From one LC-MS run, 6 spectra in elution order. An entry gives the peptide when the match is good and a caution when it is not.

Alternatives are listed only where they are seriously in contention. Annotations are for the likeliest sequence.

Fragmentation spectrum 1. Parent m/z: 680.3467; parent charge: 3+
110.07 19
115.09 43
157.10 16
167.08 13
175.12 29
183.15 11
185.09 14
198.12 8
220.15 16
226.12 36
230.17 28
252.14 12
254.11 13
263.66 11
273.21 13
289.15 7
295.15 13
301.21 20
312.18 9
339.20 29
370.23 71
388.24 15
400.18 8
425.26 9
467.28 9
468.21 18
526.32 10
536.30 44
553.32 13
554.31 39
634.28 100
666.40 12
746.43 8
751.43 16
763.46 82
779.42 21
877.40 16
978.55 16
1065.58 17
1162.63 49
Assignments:
mz,ion
110.07,H immonium
157.10,internal-PS-CO
167.08,internal-PS-H2O
175.12,y1
185.09,internal-PS
198.12,internal-PQ-CO
226.12,internal-PQ
230.17,cleaved tag
273.21,a1
295.15,y2-NH3
301.21,b1
312.18,y2
339.20,internal-QPL
370.23,b2-H3PO4
400.18,internal-QPSS
425.26,y3
467.28,b3-H3PO4
468.21,b2
553.32,y4
554.31,b4-H3PO4
634.28,b4-H2O
666.40,y5
746.43,y6-NH3
763.46,y6
779.42,b6-H3PO4
877.40,b6
978.55,y8
1065.58,y9
1162.63,y10
ID: [TMT6plex]-AS[Phospho]PSPQPSSQPLQIHR 95%
Calculated mass: 2038.0200 Da | Cleavages seen: 11 of 15 | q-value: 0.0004 | Species: Homo sapiens | Residues whose order the peaks leave open: P3-Q6, S9-Q10

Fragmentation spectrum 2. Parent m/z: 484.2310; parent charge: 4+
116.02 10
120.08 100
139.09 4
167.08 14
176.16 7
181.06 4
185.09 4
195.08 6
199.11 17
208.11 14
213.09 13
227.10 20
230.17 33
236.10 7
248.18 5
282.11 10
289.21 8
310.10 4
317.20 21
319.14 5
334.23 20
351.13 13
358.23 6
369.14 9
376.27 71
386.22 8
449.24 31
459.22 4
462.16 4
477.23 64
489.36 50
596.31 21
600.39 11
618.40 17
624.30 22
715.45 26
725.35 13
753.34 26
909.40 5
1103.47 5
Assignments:
mz,ion
120.08,F immonium
185.09,internal-PD-CO
199.11,internal-PE-CO
213.09,internal-PD
227.10,internal-PE
230.17,cleaved tag
289.21,a1
317.20,b1
358.23,y4^2+
376.27,y1
449.24,a2
459.22,b2-H2O
477.23,b2
489.36,y2
596.31,a3
600.39,y3-H2O
618.40,y3
624.30,b3
715.45,y4
725.35,a4
753.34,b4
909.40,b6-H3PO4
ID: [TMT6plex]-SC[Carbamidomethyl]FESS[Phospho]PDPELK[TMT6plex] 80%; alternatively [TMT6plex]-SC[Carbamidomethyl]FES[Phospho]SPDPELK[TMT6plex] 20%
Species: Homo sapiens

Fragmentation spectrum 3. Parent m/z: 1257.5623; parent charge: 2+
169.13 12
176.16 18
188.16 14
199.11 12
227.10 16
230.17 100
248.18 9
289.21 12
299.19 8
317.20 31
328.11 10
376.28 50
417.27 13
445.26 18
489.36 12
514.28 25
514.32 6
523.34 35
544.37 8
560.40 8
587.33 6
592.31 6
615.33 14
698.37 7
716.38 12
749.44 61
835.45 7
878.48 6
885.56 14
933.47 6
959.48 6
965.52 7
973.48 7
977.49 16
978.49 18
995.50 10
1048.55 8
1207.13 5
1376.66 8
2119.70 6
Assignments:
mz,ion
199.11,internal-EP-CO
227.10,internal-EP
230.17,cleaved tag
289.21,a1
317.20,b1
328.11,internal-PDD
376.28,y1
417.27,a2
445.26,b2
514.28,b3-H3PO4
523.34,y2
615.33,b4-H3PO4
716.38,b5-H3PO4
749.44,y4
878.48,y5
965.52,y6
977.49,b7-H3PO4
978.49,b7-H3PO4 13C
1048.55,y7-CH4SO
ID: [TMT6plex]-SQS[Phospho]TTFNPDDM[Oxidation]SEPEFK[TMT6plex] 75%; alternatively [TMT6plex]-SQST[Phospho]TFNPDDM[Oxidation]SEPEFK[TMT6plex] 15%; alternatively [TMT6plex]-SQSTT[Phospho]FNPDDM[Oxidation]SEPEFK[TMT6plex] 10%
Species: Homo sapiens

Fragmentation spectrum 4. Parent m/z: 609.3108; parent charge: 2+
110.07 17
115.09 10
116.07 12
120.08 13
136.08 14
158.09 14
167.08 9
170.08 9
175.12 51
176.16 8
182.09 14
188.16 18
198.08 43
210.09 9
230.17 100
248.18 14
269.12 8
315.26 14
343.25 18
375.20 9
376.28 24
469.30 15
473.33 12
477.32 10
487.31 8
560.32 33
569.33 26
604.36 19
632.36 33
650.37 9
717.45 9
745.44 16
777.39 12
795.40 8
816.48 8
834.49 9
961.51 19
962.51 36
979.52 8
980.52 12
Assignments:
mz,ion
136.08,Y immonium
158.09,y1-NH3
175.12,y1
230.17,cleaved tag
315.26,a1
343.25,b1
375.20,y3
469.30,b3-H3PO4
560.32,precursor-H3PO4^2+
632.36,b4-H3PO4
745.44,b5-H3PO4
777.39,y7-H3PO4
816.48,b6-H3PO4
ID: [TMT6plex]-IGS[Phospho]YLAER 99%
Calculated mass: 1216.6056 Da | Cleavages seen: 3 of 7 | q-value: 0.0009 | Species: Homo sapiens | Residues whose order the peaks leave open: G2-L5, A6-E7

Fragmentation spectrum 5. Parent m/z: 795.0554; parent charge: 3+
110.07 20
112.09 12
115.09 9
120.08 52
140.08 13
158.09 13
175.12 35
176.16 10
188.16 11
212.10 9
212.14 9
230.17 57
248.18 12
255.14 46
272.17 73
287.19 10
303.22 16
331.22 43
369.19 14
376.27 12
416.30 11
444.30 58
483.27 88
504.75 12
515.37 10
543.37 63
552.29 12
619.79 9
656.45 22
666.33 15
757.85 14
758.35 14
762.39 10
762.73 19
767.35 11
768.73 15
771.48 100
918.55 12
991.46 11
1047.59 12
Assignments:
mz,ion
112.09,R-NH3 immonium
120.08,F immonium
158.09,y1-NH3
175.12,y1
212.10,internal-PN
230.17,cleaved tag
255.14,y2-NH3
272.17,y2
303.22,a1
331.22,b1
369.19,y3-NH3
416.30,a2
444.30,b2
483.27,y4
504.75,y9-H3PO4^2+
515.37,a3
543.37,b3
552.29,y5-H3PO4
619.79,y11-H3PO4^2+
656.45,b4
666.33,y6-H3PO4
757.85,y13-H3PO4^2+
758.35,y13-H3PO4^2+ 13C
762.39,precursor-H3PO4^3+
762.73,precursor-H3PO4^3+ 13C
771.48,b5
918.55,b6
1047.59,b7
ID: [TMT6plex]-TLVLDFETEGERNS[Phospho]PNPR 99%
Calculated mass: 2382.1420 Da | Cleavages seen: 10 of 17 | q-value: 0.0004 | Species: Homo sapiens | Residues whose order the peaks leave open: T8-S14, P15-N16

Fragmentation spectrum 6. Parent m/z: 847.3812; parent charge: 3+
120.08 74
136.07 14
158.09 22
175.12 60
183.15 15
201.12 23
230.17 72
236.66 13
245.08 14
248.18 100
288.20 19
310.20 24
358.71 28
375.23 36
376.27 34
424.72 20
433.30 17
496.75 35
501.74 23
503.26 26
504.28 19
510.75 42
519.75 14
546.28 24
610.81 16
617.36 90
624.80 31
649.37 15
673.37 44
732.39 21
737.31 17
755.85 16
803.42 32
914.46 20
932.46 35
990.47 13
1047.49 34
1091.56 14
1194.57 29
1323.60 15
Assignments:
mz,ion
120.08,F immonium
158.09,y1-NH3
175.12,y1
201.12,internal-SL
230.17,cleaved tag
245.08,internal-DE
288.20,y2
358.71,b4-H3PO4^2+
375.23,y3
504.28,y4
510.75,b7-H3PO4^2+
617.36,y5
624.80,b9-H3PO4^2+
732.39,y6
755.85,b11-H3PO4^2+
803.42,y7
914.46,y8-H2O
932.46,y8
1047.49,y9
1194.57,y10
1323.60,y11
ID: [TMT6plex]-RNFS[Phospho]C[Carbamidomethyl]GSVEFDEADLESLR 85%; alternatively [TMT6plex]-RNFSC[Carbamidomethyl]GS[Phospho]VEFDEADLESLR 15%
Calculated mass: 2539.1253 Da | Cleavages seen: 11 of 18 | Species: Homo sapiens | Residues whose order the peaks leave open: R1-V8

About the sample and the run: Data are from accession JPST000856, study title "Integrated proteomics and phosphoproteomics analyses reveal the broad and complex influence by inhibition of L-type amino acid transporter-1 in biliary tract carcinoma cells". The sample was sourced from Homo sapiens. Conditions of this sample: strain: KKU-213; material: biliary tract cancer cells; extract: IMAC phosphopeptide enrichment. The protease used was trypsin. Instrument of acquisition: Q Exactive.